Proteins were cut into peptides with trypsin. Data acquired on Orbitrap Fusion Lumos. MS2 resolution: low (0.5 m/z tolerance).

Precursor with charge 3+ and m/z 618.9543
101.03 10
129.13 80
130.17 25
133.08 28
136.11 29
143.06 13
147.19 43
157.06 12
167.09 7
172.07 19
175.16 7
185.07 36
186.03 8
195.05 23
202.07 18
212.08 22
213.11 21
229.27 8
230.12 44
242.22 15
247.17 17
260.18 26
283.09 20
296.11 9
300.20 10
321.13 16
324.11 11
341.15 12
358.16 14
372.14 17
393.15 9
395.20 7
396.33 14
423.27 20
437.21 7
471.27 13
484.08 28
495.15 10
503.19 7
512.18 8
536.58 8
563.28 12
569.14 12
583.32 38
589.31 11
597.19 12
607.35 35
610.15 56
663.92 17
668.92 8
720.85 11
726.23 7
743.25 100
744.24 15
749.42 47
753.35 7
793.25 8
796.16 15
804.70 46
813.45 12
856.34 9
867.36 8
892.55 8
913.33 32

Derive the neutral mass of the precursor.
1853.841 Da; that is (m/z − 1.00728) times 3.

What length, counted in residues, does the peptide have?
Residues: 16.

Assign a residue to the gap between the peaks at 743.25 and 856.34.
The step is 113.09; leucine or isoleucine (L/I) has residue mass 113.08 and matches it.

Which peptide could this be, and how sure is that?
DNQGNLKGDGLC[Carbamidomethyl]C[Carbamidomethyl]YLK
Probability correct: 0.99

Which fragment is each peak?
y1-H2O = 129.13; immonium Y = 136.11; y1 = 147.19; a2 = 202.07; b2-H2O or y3²⁺ = 212.08; b2 = 230.12; y2-H2O = 242.22; y2 = 260.18; b3-NH3 = 341.15; b3 = 358.16; y5²⁺ = 372.14; y3 = 423.27; b5-NH3 = 512.18; y4 = 583.32; y10²⁺ = 607.35; y11²⁺ = 663.92; y12²⁺ = 720.85; y5-NH3 = 726.23; y5 = 743.25; y5 13C = 744.24; y13²⁺ = 749.42; b7-NH3 = 753.35; y14²⁺ = 813.45; y6 = 856.34; y7 = 913.33

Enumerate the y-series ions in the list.
y1, y2, y3, y4, y5, y6, y7, y10, y11, y12, y13 and y14.

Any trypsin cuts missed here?
1, after K7.

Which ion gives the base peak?
m/z 743.25: y5, the last 5 residues (CCYLK), charge 1+.

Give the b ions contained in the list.
b2 and b3.